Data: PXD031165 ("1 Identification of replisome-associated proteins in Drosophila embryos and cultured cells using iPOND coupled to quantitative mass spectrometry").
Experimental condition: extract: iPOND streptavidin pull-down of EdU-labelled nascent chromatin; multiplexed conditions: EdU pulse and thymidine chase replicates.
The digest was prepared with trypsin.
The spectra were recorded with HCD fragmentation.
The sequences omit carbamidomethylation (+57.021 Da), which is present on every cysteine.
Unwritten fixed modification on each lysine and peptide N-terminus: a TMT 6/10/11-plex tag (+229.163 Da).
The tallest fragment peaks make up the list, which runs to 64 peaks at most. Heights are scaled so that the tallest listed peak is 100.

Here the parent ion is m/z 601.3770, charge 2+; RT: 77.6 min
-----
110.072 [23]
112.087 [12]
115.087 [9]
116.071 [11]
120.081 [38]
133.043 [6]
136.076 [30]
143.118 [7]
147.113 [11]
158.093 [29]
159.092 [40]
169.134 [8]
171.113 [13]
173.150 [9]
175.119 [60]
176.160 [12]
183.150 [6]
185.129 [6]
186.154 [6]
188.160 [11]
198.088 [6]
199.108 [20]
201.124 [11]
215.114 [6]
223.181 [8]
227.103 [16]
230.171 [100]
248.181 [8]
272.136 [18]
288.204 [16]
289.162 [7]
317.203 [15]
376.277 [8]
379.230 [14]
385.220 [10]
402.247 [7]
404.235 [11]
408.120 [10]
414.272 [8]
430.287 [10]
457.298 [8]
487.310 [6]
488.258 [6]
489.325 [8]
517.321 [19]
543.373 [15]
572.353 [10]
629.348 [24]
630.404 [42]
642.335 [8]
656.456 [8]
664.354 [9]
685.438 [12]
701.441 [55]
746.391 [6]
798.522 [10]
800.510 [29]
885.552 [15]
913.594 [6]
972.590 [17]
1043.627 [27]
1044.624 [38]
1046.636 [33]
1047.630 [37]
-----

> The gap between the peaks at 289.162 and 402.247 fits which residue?
Difference 113.085, in line with leucine or isoleucine (L/I) (residue mass 113.084).

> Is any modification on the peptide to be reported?
Modifications to report: none.

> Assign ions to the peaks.
112.087,immonium R-NH3
158.093,y1-NH3
175.119,y1
215.114,y2-NH3
230.171,tag ion
272.136,y3-NH3
289.162,y3
317.203,b1
385.220,y4-NH3
402.247,y4
404.235,b2
489.325,a3
517.321,b3
572.353,y6
630.404,b4
685.438,y7
701.441,b5
798.522,y8
800.510,b6
885.552,y9
913.594,b7

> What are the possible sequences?
SSLLAVLGGR
Reliability: high, 99%